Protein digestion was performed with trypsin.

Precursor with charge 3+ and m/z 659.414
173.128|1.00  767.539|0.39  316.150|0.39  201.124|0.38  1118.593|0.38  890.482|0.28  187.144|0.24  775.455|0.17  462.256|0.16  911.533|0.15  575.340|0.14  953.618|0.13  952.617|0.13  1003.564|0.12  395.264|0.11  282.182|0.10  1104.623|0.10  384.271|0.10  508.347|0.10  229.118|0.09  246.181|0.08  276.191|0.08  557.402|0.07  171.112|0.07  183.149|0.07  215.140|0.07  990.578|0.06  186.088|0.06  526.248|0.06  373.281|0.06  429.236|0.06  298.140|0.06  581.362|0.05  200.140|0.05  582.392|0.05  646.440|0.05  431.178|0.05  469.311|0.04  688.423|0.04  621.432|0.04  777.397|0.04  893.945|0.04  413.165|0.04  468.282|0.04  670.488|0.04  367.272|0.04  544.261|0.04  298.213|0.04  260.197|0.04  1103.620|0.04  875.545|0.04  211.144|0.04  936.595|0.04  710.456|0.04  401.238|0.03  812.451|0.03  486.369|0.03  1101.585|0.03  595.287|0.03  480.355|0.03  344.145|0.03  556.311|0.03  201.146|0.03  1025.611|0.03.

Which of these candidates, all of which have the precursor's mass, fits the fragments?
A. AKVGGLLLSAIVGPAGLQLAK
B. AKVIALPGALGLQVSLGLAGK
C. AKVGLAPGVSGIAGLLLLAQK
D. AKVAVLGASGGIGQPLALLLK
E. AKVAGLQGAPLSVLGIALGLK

AKVAVLGASGGIGQPLALLLK, labeled D. Matched ions (b and y): 1 for A, 1 for B, 2 for C, 14 for D and 2 for E.

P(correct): 0.99
Ion assignments:
  187.144 y3^2
  200.140 b2
  260.197 y2
  282.182 b3-NH3
  298.213 internal-LAL
  373.281 y3
  384.271 y7^2
  395.264 internal-PLAL
  469.311 b5
  486.369 y4
  508.347 internal-PLALL
  557.402 y5
  582.392 b6
  621.432 internal-PLALLL
  670.488 y6
  710.456 b8
  767.539 y7
  911.533 b11
  952.617 y9
  953.618 y9+i